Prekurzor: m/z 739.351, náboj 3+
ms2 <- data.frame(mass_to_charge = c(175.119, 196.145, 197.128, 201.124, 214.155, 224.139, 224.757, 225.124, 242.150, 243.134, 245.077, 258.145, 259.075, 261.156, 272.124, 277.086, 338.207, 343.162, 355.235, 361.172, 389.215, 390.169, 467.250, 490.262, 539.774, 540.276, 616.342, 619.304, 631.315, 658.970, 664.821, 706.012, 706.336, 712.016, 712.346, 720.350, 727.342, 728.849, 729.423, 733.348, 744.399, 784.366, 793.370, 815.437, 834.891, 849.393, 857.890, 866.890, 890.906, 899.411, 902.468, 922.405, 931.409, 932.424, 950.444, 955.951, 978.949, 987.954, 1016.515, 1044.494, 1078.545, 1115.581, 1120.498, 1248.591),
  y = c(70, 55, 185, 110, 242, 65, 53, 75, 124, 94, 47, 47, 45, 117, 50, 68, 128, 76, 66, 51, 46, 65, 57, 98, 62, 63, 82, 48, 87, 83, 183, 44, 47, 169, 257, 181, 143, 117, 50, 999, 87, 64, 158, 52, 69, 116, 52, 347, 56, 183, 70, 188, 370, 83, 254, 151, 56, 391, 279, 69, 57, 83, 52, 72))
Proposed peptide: QLLEM[+15.9949]EQSYKTETENTQK
Posterior probability: 0.99
PTMs: oxidation on M5
Backbone bonds with an ion: 13 of 17
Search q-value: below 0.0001
Protein: Rho-associated protein kinase (Rok, Q9U779)
Precursor neutral mass: 2215.031 Da
Peak identities: 214.155 a2 | 224.139 b2-H2O | 225.124 b2-NH3 | 242.150 b2 | 243.134 int(LE) | 258.145 y2-NH3 | 259.075 int(EM[+15.9949]-H2O) | 277.086 int(EM[+15.9949]) | 338.207 b3-NH3 | 355.235 b3 | 390.169 int(LEM[+15.9949]) | 467.250 b4-NH3 | 490.262 y4 | 539.774 y9^2 | 540.276 y9^2 isotope | 619.304 y5 | 631.315 b5 | 658.970 y16^3 | 664.821 y11^2 | 720.350 y6 | 728.849 y12^2 | 733.348 precursor-H2O^3 | 784.366 y13-H2O^2 | 793.370 y13^2 | 834.891 y14-CH4SO^2 | 849.393 y7 | 857.890 y14-H2O^2 | 866.890 y14^2 | 899.411 y15-CH4SO^2 | 922.405 y15-H2O^2 | 931.409 y15^2 | 932.424 y8-H2O | 950.444 y8 | 955.951 y16-CH4SO^2 | 978.949 y16-H2O^2 | 987.954 y16^2 | 1044.494 y17^2 | 1078.545 y9 | 1120.498 b9-H2O | 1248.591 b10-H2O
Looks chimeric with: TSTAVNSAINENVR (2+), giving 175.119 y1 | 361.172 b4 | 744.399 y6 | 815.437 y7 | 902.468 y8 | 1016.515 y9 | 1115.581 y10

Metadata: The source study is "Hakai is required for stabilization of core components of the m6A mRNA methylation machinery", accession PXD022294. Origin (species): Drosophila melanogaster. Conditions of this sample: strain: S2R+; material: cells; genotype: control knockdown (lacZ dsRNA). Digested with trypsin. Fragmentation was carried out by HCD, with Q Exactive Plus as the instrument.